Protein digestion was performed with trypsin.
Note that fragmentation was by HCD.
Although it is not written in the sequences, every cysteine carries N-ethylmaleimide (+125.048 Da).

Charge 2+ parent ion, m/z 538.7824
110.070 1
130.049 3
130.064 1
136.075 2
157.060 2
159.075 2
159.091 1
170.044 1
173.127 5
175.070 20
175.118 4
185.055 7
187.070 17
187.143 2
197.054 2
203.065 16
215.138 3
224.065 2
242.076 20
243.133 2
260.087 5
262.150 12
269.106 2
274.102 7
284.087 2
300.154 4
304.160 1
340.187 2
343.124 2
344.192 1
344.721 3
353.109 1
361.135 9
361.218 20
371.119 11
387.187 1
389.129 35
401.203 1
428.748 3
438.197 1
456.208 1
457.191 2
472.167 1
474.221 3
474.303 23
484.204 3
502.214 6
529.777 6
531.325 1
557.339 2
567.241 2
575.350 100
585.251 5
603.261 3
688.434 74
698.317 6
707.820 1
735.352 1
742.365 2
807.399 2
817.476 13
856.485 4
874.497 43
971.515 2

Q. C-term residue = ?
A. It is arginine (R).

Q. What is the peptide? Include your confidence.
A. DSGEITIVSR
Probability correct: 0.99

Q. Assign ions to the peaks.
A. y5 = 575.350, y6 = 688.434, y8 = 874.497, b4 = 389.129, y4 = 474.303, y3 = 361.218, b3-18 = 242.076, a2 = 175.070, internal GE = 187.070, b2 = 203.065, y7 = 817.476, y2 = 262.150, b4-18 = 371.119, a4 = 361.135, b2-18 = 185.055, internal SGE = 274.102, b5 = 502.214, precursor-18^2 = 529.777, b3 = 260.087, b6-18 = 585.251, y1 = 175.118, internal GEI = 300.154, y8-18 = 856.485, internal IT = 215.138, a5 = 474.221, y8-18^2 = 428.748, b5-18 = 484.204, b6 = 603.261, y6^2 = 344.721, internal GE-28 = 159.075, y5-18 = 557.339, internal EI = 243.133, internal IT-28 = 187.143, internal SGEI = 387.187, internal GEIT = 401.203, y3-17 = 344.192

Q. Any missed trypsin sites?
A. Missed sites: 0.